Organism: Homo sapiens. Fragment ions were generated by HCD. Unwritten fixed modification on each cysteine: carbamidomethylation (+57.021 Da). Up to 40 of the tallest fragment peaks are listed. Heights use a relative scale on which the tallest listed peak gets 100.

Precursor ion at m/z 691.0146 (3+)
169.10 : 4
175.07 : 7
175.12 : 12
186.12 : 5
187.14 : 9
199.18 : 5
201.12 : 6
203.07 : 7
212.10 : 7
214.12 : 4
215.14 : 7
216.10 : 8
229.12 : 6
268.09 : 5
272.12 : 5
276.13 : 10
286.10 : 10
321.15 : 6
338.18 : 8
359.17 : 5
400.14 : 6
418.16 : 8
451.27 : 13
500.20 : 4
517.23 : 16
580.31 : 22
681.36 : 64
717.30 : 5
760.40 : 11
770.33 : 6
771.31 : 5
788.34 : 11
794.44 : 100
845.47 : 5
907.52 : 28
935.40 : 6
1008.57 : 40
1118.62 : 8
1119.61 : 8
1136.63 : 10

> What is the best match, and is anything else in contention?
DSTNVEAAFQTILTEIYR
Confidence: 99%

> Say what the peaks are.
175.07 = a2+; 175.12 = y1+; 186.12 = internal NV-CO; 187.14 = internal TI-CO; 201.12 = internal VE-CO; 203.07 = b2+; 214.12 = internal NV; 215.14 = internal TI; 216.10 = internal TN; 229.12 = internal VE; 272.12 = internal EAA; 276.13 = internal FQ; 286.10 = b3-H2O+; 321.15 = y2-NH3+; 338.18 = y2+; 400.14 = b4-H2O+; 418.16 = b4+; 451.27 = y3+; 500.20 = b5-NH3+; 517.23 = b5+; 580.31 = y4+; 681.36 = y5+; 717.30 = b7+; 770.33 = b8-H2O+; 771.31 = b8-NH3+; 788.34 = b8+; 794.44 = y6+; 907.52 = y7+; 935.40 = b9+; 1008.57 = y8+; 1118.62 = y9-H2O+; 1119.61 = y9-NH3+; 1136.63 = y9+